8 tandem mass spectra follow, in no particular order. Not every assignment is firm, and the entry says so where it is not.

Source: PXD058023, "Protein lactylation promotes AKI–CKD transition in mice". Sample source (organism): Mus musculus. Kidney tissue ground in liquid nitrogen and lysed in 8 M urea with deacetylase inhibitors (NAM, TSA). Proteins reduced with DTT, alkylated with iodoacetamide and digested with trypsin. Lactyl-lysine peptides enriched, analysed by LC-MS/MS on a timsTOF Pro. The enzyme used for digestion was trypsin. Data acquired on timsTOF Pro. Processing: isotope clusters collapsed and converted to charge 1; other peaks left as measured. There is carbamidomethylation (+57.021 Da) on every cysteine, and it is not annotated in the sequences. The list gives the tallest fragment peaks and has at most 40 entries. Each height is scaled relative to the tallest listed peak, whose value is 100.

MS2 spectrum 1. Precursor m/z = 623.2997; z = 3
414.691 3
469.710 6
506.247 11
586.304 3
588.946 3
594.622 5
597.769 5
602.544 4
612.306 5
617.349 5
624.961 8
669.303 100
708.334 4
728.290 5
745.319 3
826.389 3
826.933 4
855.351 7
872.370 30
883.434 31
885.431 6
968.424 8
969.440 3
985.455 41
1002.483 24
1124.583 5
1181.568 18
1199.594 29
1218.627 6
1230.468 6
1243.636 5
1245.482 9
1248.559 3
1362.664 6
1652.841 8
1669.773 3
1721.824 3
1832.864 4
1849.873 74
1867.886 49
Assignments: y4 506.247, y5 669.303, b11-H2O²⁺ 708.334, y12-NH3²⁺ 826.389, b7-NH3 855.351, b7 872.370, y6 883.434, b8-NH3 968.424, b8 985.455, y8 1124.583, b9-H2O 1181.568, b9 1199.594, b10 1362.664, y13-H2O 1721.824, p 1867.886
Top hit: QAFHMEQLK[+86.0368]YAEMR
How sure: low

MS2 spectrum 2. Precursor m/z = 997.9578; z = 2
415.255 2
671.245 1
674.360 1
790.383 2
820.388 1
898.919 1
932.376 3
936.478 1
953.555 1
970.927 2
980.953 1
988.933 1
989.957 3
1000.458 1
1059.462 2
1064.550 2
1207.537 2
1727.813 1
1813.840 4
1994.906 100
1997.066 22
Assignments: b3 415.255, y6 671.245, b5 674.360, b13²⁺ 820.388, b15-NH3²⁺ 898.919, p-H2O²⁺ 988.933, y9 1059.462, b8 1064.550, b15 1813.840, p 1994.906
Top hit: LK[+86.0368]SCVDFKPYEGESSY
How sure: low

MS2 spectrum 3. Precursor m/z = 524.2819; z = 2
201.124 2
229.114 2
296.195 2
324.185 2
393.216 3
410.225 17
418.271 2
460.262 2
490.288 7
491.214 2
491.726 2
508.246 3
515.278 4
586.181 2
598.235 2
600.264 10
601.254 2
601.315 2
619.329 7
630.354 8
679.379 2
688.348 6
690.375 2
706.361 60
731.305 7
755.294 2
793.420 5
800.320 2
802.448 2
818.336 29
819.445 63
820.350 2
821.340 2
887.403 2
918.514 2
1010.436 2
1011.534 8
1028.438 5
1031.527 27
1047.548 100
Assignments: a2 201.124, y6²⁺ 410.225, y3 490.288, p-H2O²⁺ 515.278, y4-H2O 601.315, y4 619.329, y5-H2O 688.348, y5 706.361, y6 819.445, y7 918.514
Top hit: EVLSEK[+86.0368]EK
How sure: medium
Could also be: EVLSEKEK[+86.0368] [very low]
The peaks do not settle the modification site.
Protein: Regulation of nuclear pre-mRNA domain-containing protein 1B (Rprd1b, Q9CSU0); Location: 267-274

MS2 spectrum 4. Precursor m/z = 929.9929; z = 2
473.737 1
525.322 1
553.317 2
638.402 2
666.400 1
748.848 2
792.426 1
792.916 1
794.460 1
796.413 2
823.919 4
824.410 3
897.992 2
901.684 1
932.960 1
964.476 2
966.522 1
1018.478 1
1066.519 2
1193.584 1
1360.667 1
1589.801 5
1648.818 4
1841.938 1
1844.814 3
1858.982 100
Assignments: y7-H2O²⁺ 473.737, a5 525.322, b5 553.317, a6 638.402, b6 666.400, b7 794.460, y13²⁺ 823.919, p-CH4SO²⁺ 897.992, y7 964.476, y9 1193.584, y12 1589.801, p 1858.982
Top hit: VIGPWIQTK[+86.0368]M[+15.9949]EEIGR
How sure: low

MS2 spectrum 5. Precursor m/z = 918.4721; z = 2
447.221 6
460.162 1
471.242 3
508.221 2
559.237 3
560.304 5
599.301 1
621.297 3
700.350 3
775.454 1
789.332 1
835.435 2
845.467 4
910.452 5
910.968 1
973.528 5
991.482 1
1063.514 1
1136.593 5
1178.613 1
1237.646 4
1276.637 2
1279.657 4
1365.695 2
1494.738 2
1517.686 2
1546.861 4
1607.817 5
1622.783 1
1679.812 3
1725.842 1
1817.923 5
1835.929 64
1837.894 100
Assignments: y4 447.221, b4 471.242, y5 560.304, b5 599.301, b6 700.350, y7 845.467, y8 973.528, b8 991.482, y9 1136.593, y10 1237.646, b10 1276.637, y11 1365.695, y12 1494.738, y13 1607.817, p 1835.929
Top hit: VELEQTYQAK[+86.0368]LDNAK
How sure: fairly high
Mods: hydroxyisobutyrylation on K10; Backbone bonds with an ion: 9 of 14; Protein: Lamin-B2 (Lmnb2, P21619); Location: 254-268

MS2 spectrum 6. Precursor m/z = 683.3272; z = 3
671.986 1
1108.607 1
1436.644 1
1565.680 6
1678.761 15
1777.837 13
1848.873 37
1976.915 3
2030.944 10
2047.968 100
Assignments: y11 1436.644, y12 1565.680, y13 1678.761, y14 1777.837, y15 1848.873, y16 1976.915, p 2047.968
Top hit: AQAVLEEDHYGMEDVK[+86.0368]K
How sure: very low

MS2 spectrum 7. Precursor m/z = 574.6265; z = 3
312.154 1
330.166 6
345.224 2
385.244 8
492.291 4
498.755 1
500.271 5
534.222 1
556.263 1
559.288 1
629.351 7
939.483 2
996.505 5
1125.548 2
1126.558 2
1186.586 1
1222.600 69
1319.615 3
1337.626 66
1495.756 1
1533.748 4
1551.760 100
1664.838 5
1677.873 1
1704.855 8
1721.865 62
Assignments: internal K[+86.0368]D 330.166, y3 345.224, b3 385.244, y4 492.291, y8²⁺ 498.755, b4 500.271, internal K[+86.0368]DPE 556.263, y5 629.351, y7 939.483, y8 996.505, y9 1125.548, y9 isotope 1126.558, y10 1222.600, y11-H2O 1319.615, y11 1337.626, y12-H2O 1533.748, y12 1551.760, y13 1664.838, p 1721.865
Top hit: GIK[+86.0368]DPEGYFHFIGR
How sure: fairly high
Mods: hydroxyisobutyrylation on K3; Backbone bonds with an ion: 10 of 13; Protein: Acyl-coenzyme A synthetase ACSM2, mitochondrial (Acsm2, Q8K0L3); Location: 449-462

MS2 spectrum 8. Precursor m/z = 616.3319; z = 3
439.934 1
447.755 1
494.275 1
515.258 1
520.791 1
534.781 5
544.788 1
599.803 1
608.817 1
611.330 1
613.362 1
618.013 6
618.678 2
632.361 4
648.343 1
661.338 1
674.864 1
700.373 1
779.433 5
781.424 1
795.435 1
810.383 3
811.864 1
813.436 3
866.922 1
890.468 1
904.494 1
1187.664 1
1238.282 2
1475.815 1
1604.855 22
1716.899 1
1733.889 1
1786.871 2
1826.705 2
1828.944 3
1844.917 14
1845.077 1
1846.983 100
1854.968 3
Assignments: b8²⁺ 534.781, b9-NH3²⁺ 599.803, y6 632.361, y7 779.433, y8-NH3 890.468, y12 1475.815, y13 1604.855, y14-NH3 1716.899, y14 1733.889, p 1846.983
Top hit: LEEKPEK[+86.0368]QFSVDALK
How sure: very low